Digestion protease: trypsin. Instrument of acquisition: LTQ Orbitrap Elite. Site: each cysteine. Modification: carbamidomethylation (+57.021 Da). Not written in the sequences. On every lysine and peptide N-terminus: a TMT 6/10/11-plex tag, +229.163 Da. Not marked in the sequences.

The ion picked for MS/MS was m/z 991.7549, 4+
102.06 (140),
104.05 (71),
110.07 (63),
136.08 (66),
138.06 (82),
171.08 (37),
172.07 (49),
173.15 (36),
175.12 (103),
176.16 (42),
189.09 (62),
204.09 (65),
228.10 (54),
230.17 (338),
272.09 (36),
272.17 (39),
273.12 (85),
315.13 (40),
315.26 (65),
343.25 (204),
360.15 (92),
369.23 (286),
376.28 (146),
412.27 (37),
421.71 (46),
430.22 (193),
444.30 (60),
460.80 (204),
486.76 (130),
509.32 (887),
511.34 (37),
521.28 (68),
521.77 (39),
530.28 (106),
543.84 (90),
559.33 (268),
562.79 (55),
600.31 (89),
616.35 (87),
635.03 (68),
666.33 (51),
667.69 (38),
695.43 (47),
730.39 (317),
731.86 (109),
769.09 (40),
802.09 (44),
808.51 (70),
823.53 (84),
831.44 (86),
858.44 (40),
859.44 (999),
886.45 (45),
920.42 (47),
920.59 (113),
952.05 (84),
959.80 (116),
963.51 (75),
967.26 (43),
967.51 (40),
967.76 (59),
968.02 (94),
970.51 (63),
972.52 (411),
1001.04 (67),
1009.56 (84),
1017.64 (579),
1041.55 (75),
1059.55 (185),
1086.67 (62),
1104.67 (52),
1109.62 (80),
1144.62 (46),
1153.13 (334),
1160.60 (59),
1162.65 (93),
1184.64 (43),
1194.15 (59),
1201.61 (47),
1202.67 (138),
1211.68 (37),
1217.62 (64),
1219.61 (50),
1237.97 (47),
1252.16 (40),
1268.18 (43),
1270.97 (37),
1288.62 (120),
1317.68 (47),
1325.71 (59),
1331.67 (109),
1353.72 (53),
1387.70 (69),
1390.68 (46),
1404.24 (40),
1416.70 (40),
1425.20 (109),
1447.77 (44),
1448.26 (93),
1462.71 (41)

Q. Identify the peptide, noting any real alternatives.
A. ITDGNEISTGNMVSSIDSEKQDS(ph)PPPKPPR
Certainty: 0.98

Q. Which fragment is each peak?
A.
y1	175.12
y2	272.17
y3	369.23
y5	823.53
y5^2+	412.27
y6	920.59
y6^2+	460.80
y7	1017.64
y7^2+	509.32
y8	1184.64
y13^2+	1001.04
y13^3+	667.69
b1	343.25
b2	444.30
b3	559.33
b4	616.35
b5	730.39
b6	859.44
b7	972.52
b8	1059.55
b9	1160.60
b10	1217.62
b11	1331.67
b12	1462.71
b22^2+	1390.68
y8-98	1086.67
y8-98^2+	543.84
y13-98^2+	952.05
y14-98^2+	1009.56
y16-98^2+	1109.62
y17-98^2+	1153.13
y18-98^2+	1202.67
y19-98^2+	1268.18
y21-98^2+	1353.72
y22-98^2+	1404.24
y23-98^2+	1447.77
b8-18	1041.55
b23-98^2+	1425.20
a1	315.26
a6	831.44
prec-98^4+	967.26
internal ST-18	171.08
internal GN	172.07
internal ST	189.09
internal TGN	273.12
internal STGN	360.15
immonium E	102.06
immonium M	104.05
cleaved tag	230.17
prec-98^4+ 13C	967.51
prec-98^4+ 13C2	967.76
prec-98^4+ 13C3	968.02
y23-98^2+ 13C	1448.26

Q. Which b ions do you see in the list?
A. b1, b2, b3, b4, b5, b6, b7, b8, b9, b10, b11, b12 and b22.

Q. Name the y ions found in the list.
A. y1, y2, y3, y5, y6, y7, y8 and y13.

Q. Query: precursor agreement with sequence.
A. Since the calculated m/z is 991.7549, the error works out to 0.0 ppm.